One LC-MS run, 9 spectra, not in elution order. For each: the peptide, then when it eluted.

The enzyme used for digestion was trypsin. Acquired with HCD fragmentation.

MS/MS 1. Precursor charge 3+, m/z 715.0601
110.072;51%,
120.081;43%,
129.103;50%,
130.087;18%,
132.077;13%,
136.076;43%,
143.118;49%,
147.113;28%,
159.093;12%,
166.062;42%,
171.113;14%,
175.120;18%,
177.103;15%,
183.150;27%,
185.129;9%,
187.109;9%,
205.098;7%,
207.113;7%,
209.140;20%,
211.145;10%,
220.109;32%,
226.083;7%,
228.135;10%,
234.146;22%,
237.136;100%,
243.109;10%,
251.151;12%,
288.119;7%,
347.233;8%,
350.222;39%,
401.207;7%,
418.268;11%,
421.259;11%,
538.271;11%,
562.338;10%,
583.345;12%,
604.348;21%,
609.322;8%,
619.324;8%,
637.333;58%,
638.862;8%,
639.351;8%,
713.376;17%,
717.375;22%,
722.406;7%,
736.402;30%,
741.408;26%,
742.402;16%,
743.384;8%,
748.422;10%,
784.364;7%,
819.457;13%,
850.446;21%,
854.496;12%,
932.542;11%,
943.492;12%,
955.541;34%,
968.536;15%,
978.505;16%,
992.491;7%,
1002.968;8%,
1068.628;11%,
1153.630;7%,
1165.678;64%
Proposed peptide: VHLATDVNQPITLHWALSK (prob. 99%)
Annotation:
147.113 → y1
234.146 → y2
347.233 → y3
418.268 → y4
604.348 → y5
741.408 → y6
854.496 → y7
955.541 → y8
1068.628 → y9
1165.678 → y10
583.345 → y10^2
237.136 → b2
350.222 → b3
421.259 → b4
637.333 → b6
736.402 → b7
850.446 → b8
978.505 → b9
129.103 → y1-18
130.087 → y1-17
638.862 → y11-17^2
619.324 → b6-18
209.140 → a2
183.150 → internal-PI-28
185.129 → internal-LA
211.145 → internal-PI
243.109 → internal-NQ
251.151 → internal-HL
288.119 → internal-ATD
401.207 → internal-LATD
562.338 → internal-PITLH
748.422 → internal-PITLHW
110.072 → Imm-H
159.093 → Imm-W
Retention time: 48.0 min

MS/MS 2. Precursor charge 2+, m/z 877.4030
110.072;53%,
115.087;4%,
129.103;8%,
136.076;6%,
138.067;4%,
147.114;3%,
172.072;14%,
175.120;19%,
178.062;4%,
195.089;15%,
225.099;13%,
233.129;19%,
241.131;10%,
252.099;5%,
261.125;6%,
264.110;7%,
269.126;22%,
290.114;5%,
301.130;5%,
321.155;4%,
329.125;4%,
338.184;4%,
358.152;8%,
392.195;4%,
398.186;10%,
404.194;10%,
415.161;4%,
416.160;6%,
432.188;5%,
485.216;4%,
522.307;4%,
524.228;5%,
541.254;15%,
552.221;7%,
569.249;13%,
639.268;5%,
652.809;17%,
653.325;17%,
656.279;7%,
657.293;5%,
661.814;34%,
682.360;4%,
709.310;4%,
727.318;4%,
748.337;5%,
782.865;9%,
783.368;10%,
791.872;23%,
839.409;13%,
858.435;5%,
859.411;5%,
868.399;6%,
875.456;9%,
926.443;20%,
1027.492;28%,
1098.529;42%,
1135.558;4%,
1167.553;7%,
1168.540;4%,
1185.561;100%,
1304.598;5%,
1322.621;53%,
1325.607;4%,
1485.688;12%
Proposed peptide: GNPYHSATSGEMAIYR (prob. 99%)
Annotation:
175.120 → y1
338.184 → y2
522.307 → y4
839.409 → y7
926.443 → y8
1027.492 → y9
1098.529 → y10
1185.561 → y11
1322.621 → y12
661.814 → y12^2
1485.688 → y13
791.872 → y14^2
172.072 → b2
269.126 → b3
432.188 → b4
569.249 → b5
656.279 → b6
727.318 → b7
321.155 → y2-17
541.254 → y10-17^2
1167.553 → y11-18
1168.540 → y11-17
1304.598 → y12-18
652.809 → y12-18^2
782.865 → y14-18^2
252.099 → b3-17
415.161 → b4-17
552.221 → b5-17
709.310 → b7-18
241.131 → a3
404.194 → a4
868.399 → parent-18^2
225.099 → internal-HS
233.129 → internal-PY-28
261.125 → internal-PY
301.130 → internal-YH
398.186 → internal-PYH
485.216 → internal-PYHS
110.072 → Imm-H
136.076 → Imm-Y
783.368 → y14-18^2 iso1
Retention time: 25.2 min

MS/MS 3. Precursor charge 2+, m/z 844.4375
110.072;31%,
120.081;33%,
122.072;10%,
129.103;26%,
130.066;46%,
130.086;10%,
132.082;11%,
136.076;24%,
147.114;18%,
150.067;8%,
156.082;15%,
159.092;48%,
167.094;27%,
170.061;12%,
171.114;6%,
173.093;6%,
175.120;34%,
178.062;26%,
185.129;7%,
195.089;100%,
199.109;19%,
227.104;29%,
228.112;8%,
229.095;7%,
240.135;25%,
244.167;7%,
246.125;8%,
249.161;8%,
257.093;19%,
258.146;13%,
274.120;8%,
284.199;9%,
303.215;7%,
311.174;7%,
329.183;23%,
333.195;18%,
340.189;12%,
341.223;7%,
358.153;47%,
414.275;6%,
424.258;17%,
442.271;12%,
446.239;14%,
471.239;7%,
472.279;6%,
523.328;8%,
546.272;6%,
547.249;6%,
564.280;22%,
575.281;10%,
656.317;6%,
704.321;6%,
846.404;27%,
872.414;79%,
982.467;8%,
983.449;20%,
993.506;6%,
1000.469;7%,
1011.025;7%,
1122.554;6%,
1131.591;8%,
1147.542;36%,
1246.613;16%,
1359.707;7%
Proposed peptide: GTVALVFQPAEEGGGGAK (prob. 99%)
Annotation:
147.114 → y1
446.239 → y6
575.281 → y7
704.321 → y8
872.414 → y10
1000.469 → y11
1147.542 → y12
1246.613 → y13
1359.707 → y14
258.146 → b3
329.183 → b4
442.271 → b5
129.103 → y1-18
130.086 → y1-17
982.467 → y11-18
983.449 → y11-17
240.135 → b3-18
311.174 → b4-18
424.258 → b5-18
523.328 → b6-18
414.275 → a5
229.095 → internal-GGGG
284.199 → internal-VAL
120.081 → Imm-F
Retention time: 44.6 min

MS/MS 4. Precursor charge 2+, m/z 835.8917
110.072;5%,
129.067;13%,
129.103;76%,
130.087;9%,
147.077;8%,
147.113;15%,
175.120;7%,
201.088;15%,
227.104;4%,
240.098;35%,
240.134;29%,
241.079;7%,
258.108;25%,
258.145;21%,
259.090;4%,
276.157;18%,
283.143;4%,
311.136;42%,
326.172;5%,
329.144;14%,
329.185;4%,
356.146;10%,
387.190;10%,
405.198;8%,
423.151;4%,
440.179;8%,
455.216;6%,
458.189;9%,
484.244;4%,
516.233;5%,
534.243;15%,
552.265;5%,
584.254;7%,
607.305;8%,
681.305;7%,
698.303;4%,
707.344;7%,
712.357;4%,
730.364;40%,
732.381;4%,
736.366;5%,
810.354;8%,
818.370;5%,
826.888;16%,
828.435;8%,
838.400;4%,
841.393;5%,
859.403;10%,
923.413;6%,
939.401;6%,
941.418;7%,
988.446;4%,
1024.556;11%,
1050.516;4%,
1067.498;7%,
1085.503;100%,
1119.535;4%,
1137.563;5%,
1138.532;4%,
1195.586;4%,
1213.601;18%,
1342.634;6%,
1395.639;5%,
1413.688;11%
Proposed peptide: EQAEKPEEPVEEEK (prob. 99%)
Annotation:
147.113 → y1
276.157 → y2
405.198 → y3
534.243 → y4
730.364 → y6
859.403 → y7
988.446 → y8
1085.503 → y9
1213.601 → y10
607.305 → y10^2
1342.634 → y11
1413.688 → y12
707.344 → y12^2
258.108 → b2
329.144 → b3
458.189 → b4
941.418 → b8
1137.563 → b10
1395.639 → b12
129.103 → y1-18
130.087 → y1-17
258.145 → y2-18
387.190 → y3-18
516.233 → y4-18
712.357 → y6-18
841.393 → y7-18
1067.498 → y9-18
1195.586 → y10-18
240.098 → b2-18
241.079 → b2-17
311.136 → b3-18
440.179 → b4-18
923.413 → b8-18
1119.535 → b10-18
826.888 → parent-18^2
201.088 → internal-AE
227.104 → internal-PE
326.172 → internal-EPV
329.185 → internal-AEK
356.146 → internal-PEE
455.216 → internal-EEPV
484.244 → internal-EKPE
552.265 → internal-PEEPV
584.254 → internal-PVEEE
Retention time: 13.6 min

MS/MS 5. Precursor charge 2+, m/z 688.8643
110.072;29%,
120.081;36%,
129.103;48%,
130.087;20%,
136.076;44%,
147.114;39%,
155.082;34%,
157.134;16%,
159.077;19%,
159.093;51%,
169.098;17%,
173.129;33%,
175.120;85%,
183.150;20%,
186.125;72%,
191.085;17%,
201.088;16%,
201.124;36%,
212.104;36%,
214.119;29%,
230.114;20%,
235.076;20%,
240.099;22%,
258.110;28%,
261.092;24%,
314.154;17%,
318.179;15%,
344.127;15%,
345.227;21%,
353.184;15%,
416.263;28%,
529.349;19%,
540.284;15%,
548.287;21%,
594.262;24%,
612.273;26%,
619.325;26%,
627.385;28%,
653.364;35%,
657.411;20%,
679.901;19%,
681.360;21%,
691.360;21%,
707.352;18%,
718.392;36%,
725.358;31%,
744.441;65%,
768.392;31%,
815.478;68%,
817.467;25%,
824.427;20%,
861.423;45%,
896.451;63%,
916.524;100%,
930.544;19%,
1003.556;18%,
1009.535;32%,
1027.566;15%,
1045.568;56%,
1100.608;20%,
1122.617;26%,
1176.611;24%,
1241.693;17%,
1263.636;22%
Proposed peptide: LSMETASQIAGIR (prob. 99%)
Annotation:
175.120 → y1
345.227 → y3
416.263 → y4
529.349 → y5
657.411 → y6
744.441 → y7
815.478 → y8
916.524 → y9
1045.568 → y10
1176.611 → y11
1263.636 → y12
201.124 → b2
1027.566 → y10-18
314.154 → b3-18
173.129 → a2
Retention time: 45.6 min

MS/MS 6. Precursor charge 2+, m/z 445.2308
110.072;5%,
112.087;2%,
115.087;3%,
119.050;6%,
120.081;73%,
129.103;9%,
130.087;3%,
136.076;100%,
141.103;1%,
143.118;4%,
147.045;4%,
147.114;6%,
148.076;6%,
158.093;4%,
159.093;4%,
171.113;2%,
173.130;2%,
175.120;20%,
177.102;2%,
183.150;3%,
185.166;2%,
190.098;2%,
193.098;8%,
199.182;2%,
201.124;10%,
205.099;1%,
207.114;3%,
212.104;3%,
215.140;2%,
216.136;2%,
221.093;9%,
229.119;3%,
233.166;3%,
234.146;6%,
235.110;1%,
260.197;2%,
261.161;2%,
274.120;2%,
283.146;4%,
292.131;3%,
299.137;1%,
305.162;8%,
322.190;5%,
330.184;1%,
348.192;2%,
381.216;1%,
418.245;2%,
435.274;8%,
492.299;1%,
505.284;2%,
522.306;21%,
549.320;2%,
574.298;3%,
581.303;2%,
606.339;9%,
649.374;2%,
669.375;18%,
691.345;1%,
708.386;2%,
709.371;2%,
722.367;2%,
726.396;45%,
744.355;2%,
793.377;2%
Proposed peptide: YGFSLFR (prob. 99%)
Annotation:
175.120 → y1
322.190 → y2
435.274 → y3
522.306 → y4
669.375 → y5
726.396 → y6
221.093 → b2
158.093 → y1-17
305.162 → y2-17
418.245 → y3-17
505.284 → y4-17
708.386 → y6-18
709.371 → y6-17
193.098 → a2
173.130 → internal-SL-28
177.102 → internal-GF-28
201.124 → internal-SL
205.099 → internal-GF
207.114 → internal-FS-28
233.166 → internal-LF-28
235.110 → internal-FS
261.161 → internal-LF
274.120 → internal-GFS-18
292.131 → internal-GFS
330.184 → internal-FSL-18
348.192 → internal-FSL
112.087 → Imm-R-17
120.081 → Imm-F
136.076 → Imm-Y
Retention time: 49.9 min

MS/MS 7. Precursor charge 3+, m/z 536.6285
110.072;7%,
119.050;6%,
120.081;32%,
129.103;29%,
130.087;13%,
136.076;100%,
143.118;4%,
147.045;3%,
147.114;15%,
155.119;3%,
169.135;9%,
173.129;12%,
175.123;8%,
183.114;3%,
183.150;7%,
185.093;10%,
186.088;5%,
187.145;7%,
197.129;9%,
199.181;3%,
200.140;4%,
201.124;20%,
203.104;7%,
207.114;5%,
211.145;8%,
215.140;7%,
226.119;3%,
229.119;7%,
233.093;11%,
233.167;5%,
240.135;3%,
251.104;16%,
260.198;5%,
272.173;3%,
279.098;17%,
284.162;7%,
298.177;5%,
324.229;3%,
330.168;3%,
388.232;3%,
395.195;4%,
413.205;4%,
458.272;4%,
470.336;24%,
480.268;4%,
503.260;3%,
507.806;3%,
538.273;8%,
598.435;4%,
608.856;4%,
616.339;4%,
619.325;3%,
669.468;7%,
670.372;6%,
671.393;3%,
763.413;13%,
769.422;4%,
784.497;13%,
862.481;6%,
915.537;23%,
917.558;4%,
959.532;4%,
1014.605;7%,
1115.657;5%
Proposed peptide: YDITTVMDAKPLLK (prob. 99%)
Annotation:
147.114 → y1
260.198 → y2
187.145 → y3^2
470.336 → y4
598.435 → y5
669.468 → y6
784.497 → y7
915.537 → y8
458.272 → y8^2
1014.605 → y9
507.806 → y9^2
1115.657 → y10
608.856 → y11^2
279.098 → b2
129.103 → y1-18
130.087 → y1-17
251.104 → a2
173.129 → internal-TV-28
183.114 → internal-TV-18
183.150 → internal-PL-28
185.093 → internal-TT-18
197.129 → internal-IT-18
200.140 → internal-AK
201.124 → internal-TV
203.104 → internal-TT
211.145 → internal-PL
215.140 → internal-IT
229.119 → internal-DI
324.229 → internal-PLL
330.168 → internal-DIT
136.076 → Imm-Y
Retention time: 54.3 min

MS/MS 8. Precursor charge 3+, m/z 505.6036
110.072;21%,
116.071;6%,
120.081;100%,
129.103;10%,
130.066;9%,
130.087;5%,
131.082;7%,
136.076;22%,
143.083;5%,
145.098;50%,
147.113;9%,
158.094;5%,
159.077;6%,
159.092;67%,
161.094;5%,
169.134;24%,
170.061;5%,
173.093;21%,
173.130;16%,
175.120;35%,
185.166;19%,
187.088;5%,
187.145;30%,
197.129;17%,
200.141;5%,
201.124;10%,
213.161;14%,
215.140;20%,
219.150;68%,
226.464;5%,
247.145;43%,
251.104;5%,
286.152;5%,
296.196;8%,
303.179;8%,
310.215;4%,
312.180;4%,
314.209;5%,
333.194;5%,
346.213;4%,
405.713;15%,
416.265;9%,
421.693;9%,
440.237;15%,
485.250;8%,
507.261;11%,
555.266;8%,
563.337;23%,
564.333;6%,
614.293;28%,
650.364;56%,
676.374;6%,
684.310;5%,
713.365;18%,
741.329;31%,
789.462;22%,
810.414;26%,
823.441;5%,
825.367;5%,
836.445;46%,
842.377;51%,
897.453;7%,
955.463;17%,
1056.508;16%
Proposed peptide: VFVLTLTGEDQHR (prob. 99%)
Annotation:
175.120 → y1
312.180 → y2
440.237 → y3
555.266 → y4
684.310 → y5
741.329 → y6
842.377 → y7
421.693 → y7^2
955.463 → y8
1056.508 → y9
247.145 → b2
346.213 → b3
158.094 → y1-17
219.150 → a2
296.196 → internal-VLT-18
314.209 → internal-VLT
110.072 → Imm-H
120.081 → Imm-F
Retention time: 41.3 min

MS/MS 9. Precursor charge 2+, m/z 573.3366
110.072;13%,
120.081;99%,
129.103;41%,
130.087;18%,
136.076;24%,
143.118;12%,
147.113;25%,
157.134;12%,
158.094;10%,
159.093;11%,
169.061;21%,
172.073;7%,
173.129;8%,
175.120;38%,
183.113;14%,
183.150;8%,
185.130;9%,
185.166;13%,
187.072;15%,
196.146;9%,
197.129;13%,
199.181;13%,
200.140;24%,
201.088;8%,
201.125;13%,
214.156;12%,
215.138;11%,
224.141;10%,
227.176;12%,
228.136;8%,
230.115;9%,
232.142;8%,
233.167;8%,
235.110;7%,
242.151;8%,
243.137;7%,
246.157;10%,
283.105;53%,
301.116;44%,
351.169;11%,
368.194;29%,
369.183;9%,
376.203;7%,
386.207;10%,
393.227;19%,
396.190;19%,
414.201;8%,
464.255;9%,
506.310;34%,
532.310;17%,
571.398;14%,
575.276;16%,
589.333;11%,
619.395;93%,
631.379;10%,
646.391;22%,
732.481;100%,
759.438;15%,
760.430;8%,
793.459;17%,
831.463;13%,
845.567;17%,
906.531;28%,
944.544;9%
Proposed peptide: EGNIILIFAR (prob. 99%)
Annotation:
175.120 → y1
246.157 → y2
393.227 → y3
506.310 → y4
619.395 → y5
732.481 → y6
845.567 → y7
187.072 → b2
301.116 → b3
414.201 → b4
158.094 → y1-17
376.203 → y3-17
169.061 → b2-18
283.105 → b3-18
396.190 → b4-18
386.207 → a4
172.073 → internal-GN
199.181 → internal-II-28
200.140 → internal-NI-28
227.176 → internal-II
228.136 → internal-NI
120.081 → Imm-F
Retention time: 64.7 min